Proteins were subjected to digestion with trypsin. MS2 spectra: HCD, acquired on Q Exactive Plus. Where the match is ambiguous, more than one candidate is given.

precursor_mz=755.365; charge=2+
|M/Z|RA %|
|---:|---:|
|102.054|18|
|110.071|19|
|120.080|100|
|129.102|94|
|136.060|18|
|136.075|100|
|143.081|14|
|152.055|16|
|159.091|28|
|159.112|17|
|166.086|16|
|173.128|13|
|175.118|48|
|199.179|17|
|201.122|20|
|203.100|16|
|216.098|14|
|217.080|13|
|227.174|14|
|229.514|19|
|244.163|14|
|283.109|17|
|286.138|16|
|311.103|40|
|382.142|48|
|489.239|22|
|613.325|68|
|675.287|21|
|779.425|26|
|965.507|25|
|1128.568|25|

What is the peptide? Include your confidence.
M[Oxidation]YAYWITINYR
Confidence in the match: 99%

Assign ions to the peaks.
y1 (175.118), y6 (779.425), y7 (965.507), y8 (1128.568), b2 (311.103), b3 (382.142), a2 (283.109), imm Y (136.075), imm W (159.091)

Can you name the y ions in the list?
y1, y6, y7 and y8.

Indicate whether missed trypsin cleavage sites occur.
Missed sites: 0.

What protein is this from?
GDP-mannose 4,6-dehydratase (gmd, Q06952), residues 163 to 173.